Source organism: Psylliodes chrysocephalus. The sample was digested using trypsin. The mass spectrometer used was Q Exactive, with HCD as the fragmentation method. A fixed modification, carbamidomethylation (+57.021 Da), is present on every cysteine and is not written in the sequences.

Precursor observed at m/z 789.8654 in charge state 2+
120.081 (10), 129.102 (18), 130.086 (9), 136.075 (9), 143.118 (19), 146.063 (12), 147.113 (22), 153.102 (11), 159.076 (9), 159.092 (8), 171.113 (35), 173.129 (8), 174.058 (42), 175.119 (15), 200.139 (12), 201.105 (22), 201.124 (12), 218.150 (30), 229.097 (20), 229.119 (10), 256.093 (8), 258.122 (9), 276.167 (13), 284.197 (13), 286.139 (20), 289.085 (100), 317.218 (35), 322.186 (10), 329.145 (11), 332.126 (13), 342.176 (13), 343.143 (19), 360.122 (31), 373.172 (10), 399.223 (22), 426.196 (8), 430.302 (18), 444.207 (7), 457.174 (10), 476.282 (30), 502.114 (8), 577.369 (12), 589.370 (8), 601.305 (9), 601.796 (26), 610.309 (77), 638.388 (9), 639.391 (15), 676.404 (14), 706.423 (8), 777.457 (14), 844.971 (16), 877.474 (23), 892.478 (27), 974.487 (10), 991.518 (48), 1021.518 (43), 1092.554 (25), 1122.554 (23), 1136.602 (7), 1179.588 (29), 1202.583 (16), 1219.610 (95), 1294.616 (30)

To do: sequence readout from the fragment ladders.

Precursor m/z = 789.8654, charge = 2+, neutral mass = 1577.716 Da.

y ladder, starting at 19.018 for water plus a proton, read from the C-terminus:
y1 175.119: +156.101 = R
y2 276.167: +101.048 = T
y4 476.282: +200.115 = a gap consistent with L/I + S, or T + V
y5 589.370: +113.088 = L/I
y6 676.404: +87.034 = S
y8 877.474: +201.070 = a gap consistent with N + S
y9 991.518: +114.044 = N
y10 1122.554: +131.036 = M
y11 1219.610: +97.056 = P
Spacing between the final y ion and MH+: 359.11 = unidentified residues

Here is the b series, read from the N-terminus and starting from a proton (1.007):
b1 174.058: +173.051 = M with the terminal +42.01
b2 289.085: +115.027 = D
b3 360.122: +71.037 = A
b4 457.174: +97.052 = P

These steps get as far as (+42.01)-MDAPMN[gap 201.070]SL[gap 200.115]TR, leaving the gaps open. Any L could be I.

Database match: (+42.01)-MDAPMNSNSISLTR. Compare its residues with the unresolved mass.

SN weighs 201.075, for the gap of 201.070.
SL weighs 200.116, for the gap of 200.115.
Peptide mass: 1577.718 Da (calculated).

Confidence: 99%
Peak identities: 146.06 [a1], 173.13 [int SI-CO], 174.06 [b1], 175.12 [y1], 201.12 [int SI], 276.17 [y2], 289.09 [b2], 332.13 [a3], 343.14 [int PMN], 360.12 [b3], 457.17 [b4], 476.28 [y4], 589.37 [y5], 601.31 [y11-H2O++], 601.80 [y11-NH3++], 610.31 [y11++], 676.40 [y6], 877.47 [y8], 974.49 [y9-NH3], 991.52 [y9], 1122.55 [y10], 1202.58 [y11-NH3], 1219.61 [y11]